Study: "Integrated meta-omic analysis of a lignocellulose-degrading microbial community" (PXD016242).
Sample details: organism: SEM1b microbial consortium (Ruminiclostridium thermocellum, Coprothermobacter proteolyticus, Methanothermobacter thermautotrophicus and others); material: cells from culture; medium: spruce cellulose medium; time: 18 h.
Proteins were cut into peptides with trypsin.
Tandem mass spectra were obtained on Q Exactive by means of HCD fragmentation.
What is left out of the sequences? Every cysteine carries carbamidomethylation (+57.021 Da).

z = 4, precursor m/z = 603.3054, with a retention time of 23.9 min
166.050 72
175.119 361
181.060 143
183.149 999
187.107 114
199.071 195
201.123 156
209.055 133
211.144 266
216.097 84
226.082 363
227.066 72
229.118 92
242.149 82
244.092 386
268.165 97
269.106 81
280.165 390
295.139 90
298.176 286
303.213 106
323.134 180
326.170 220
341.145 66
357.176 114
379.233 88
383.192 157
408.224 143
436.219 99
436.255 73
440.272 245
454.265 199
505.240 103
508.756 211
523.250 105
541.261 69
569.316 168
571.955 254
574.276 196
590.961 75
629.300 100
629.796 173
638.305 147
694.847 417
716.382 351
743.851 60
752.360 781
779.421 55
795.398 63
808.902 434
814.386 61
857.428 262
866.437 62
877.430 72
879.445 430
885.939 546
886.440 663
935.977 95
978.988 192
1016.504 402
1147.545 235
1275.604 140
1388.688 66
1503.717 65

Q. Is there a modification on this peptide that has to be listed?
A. Nope.

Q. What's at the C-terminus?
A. R (arginine).

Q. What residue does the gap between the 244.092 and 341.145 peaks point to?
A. The residue mass of proline (P) is 97.053, which matches the gap of 97.053.

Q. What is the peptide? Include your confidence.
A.
- ENPISVGPLDLQMHYFEHKR (99%)

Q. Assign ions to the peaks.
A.
183.149 → PI-CO internal
752.360 → y11²⁺
886.440 → y14²⁺ 13C
885.939 → y14²⁺
808.902 → y12²⁺
879.445 → y6
694.847 → y10²⁺
1016.504 → y7
280.165 → PIS-H2O internal
244.092 → b2
226.082 → b2-H2O
175.119 → y1
716.382 → y5
298.176 → PIS internal
211.144 → PI internal
857.428 → y13²⁺
571.955 → y13³⁺
440.272 → y3
1147.545 → y8
326.170 → PLD internal
508.756 → y7²⁺
454.265 → PISVG internal
574.276 → y8²⁺
978.988 → y16²⁺
323.134 → b3-H2O
629.796 → y9-NH3²⁺
569.316 → y4
383.192 → GPLD internal
201.123 → IS internal
638.305 → y9²⁺
1275.604 → y9
357.176 → DLQ internal
187.107 → SV internal
303.213 → y2
523.250 → b5-H2O
629.300 → y9-H2O²⁺
436.219 → b4-H2O
268.165 → GPL internal
229.118 → LD internal
216.097 → a2
242.149 → LQ internal
269.106 → MH internal
590.961 → y14³⁺
877.430 → y14-NH3²⁺
227.066 → b2-NH3
541.261 → b5
1388.688 → y10
341.145 → b3
1503.717 → y11
743.851 → y11-NH3²⁺

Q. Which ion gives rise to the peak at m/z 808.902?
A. The peak at m/z 808.902 is assigned to y12²⁺, which represents the last 12 residues (LDLQMHYFEHKR), charge 2+.